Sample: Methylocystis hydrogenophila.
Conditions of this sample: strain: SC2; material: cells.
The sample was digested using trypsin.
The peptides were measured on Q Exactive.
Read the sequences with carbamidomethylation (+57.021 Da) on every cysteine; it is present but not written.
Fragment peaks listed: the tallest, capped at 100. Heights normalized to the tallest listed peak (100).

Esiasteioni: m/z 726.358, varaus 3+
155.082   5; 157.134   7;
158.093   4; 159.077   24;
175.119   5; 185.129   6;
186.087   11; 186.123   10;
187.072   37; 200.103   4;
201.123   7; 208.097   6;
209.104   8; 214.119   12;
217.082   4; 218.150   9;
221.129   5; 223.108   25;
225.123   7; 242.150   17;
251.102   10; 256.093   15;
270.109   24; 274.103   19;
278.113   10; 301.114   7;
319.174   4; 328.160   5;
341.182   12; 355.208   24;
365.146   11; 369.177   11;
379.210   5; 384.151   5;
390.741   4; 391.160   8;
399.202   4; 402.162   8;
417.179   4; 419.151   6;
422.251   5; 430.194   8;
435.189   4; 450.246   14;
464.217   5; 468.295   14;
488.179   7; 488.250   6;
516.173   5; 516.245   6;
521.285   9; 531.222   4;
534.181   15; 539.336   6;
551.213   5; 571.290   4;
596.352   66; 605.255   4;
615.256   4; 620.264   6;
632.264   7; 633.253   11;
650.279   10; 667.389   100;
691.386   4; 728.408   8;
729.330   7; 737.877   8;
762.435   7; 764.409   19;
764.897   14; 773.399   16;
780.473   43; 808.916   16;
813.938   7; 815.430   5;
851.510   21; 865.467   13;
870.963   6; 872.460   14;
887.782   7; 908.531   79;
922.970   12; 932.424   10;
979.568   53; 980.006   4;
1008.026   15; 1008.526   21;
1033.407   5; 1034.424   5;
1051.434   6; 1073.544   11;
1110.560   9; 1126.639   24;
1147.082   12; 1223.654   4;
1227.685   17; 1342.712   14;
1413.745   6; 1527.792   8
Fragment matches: y(7) 667.389, y(10) 908.531, y(6) 596.352, y(11) 979.568, y(8) 780.473, b(2) 187.072, int(SY-CO) 223.108, y(12) 1126.639, a(2) 159.077, y(3) 355.208, y(9) 851.510, b(3) 274.103, int(GAI) 242.150, y(13) 1227.685, b(5)-NH3 534.181, b(3)-H2O 256.093, y(14) 1342.712, y(4) 468.295, int(NV) 214.119, b(6)-NH3 633.253, int(NA) 186.087, int(SYN) 365.146, b(6) 650.279, int(SY) 251.102, int(NV-CO) 186.123, int(YN) 278.113, y(2) 218.150, int(NADT) 402.162, int(HA) 209.104, y(16) 1527.792, int(NAD) 301.114, y(17)^2 813.938, y(2)-NH3 201.123, int(AI-CO) 157.134, b(6)-H2O 632.264, y(15) 1413.745, y(5) 539.336, y(18)^2 870.963, b(10) 1051.434, int(AI) 185.129, int(GALH) 379.210, int(SYNV) 464.217, int(NVN) 328.160, b(5) 551.213, int(AGA) 200.103, int(ES) 217.082, y(8)^2 390.741, int(NA-CO) 158.093, int(ADTF) 435.189, int(NVNA) 399.202
Peptide call: GESYNVNADTFAGAIAGALHAK
Match confidence: 0.99
Next best: none found
Mods: none
Matched intensity: 66%
Cleavages seen: 19 of 21
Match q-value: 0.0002
Measured neutral mass: 2176.052 Da